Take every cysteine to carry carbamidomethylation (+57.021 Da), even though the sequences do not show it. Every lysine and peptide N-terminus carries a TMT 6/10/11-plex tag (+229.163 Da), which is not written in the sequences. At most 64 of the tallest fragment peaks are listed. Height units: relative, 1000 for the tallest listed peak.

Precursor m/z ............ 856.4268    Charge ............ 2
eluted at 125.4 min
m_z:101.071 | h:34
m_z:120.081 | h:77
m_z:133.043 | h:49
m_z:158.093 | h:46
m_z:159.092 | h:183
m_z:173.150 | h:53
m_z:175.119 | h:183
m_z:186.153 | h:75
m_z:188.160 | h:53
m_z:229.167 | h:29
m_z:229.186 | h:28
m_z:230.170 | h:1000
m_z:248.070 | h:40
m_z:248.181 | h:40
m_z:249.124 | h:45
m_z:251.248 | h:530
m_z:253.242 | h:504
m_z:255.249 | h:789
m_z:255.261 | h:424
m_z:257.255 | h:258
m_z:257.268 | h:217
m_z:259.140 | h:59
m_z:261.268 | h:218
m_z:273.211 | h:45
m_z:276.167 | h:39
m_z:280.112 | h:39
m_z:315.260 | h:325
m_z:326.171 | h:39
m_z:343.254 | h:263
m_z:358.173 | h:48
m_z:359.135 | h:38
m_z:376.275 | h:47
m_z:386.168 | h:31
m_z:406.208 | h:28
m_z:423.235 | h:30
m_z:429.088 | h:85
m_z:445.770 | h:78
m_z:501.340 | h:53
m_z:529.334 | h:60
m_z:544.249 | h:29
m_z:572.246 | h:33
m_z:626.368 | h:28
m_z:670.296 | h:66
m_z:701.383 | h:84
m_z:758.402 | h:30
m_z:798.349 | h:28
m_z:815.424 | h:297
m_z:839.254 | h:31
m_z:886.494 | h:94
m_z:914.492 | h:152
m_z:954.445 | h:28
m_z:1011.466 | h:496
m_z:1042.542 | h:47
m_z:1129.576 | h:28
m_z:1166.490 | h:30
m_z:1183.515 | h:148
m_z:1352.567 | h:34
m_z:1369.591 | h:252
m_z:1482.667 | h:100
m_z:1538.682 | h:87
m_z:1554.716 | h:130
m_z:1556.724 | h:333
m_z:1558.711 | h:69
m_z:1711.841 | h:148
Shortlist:
* LWGDGGVQSCFTR (confidence 0.99)
Mods: only the fixed ones | Elemental formula: C72[13C]4H115N20[15N]O22S | Calculated mass: 1710.8351 Da | Bonds covered: 11 of 12 | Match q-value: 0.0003 | Protein match: Guanine nucleotide-binding protein G(i) subunit alpha-2 (A0A3Q2DNJ8) | Protein positions: 79-91 | Taxon: Cyprinodon variegatus | Precursor neutral mass: 1710.839 Da | Order not fixed by the main ion series: G3-D4
Annotated peaks:
175.119,y1
276.167,y2
423.235,y3
670.296,y5
798.349,y6
954.445,y8
1011.466,y9
1183.515,y11
1369.591,y12
343.254,b1
529.334,b2
701.383,b4
758.402,b5
815.424,b6
914.492,b7
1042.542,b8
1129.576,b9
158.093,y1-NH3
259.140,y2-NH3
406.208,y3-NH3
1166.490,y11-NH3
1352.567,y12-NH3
315.260,a1
501.340,a2
886.494,a7
1711.841,precursor
359.135,internal-WGD
101.071,immonium Q
120.081,immonium F
133.043,immonium C(cam)
159.092,immonium W
230.170,whole tag

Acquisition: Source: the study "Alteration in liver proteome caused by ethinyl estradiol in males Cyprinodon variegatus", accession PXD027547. The sample material stems from Cyprinodon variegatus. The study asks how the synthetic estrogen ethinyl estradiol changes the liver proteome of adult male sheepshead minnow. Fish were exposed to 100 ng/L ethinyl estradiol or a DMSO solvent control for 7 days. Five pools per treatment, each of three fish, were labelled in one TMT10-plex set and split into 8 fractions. Conditions of this sample: run type: fraction series; material: liver; sex: male; TMT mix: 5 ethinyl estradiol 100 ng/L pools and 5 solvent control (DMSO) pools; time: 7 days exposure. Protein cleavage by trypsin. For these measurements the instrument was LTQ Orbitrap Elite.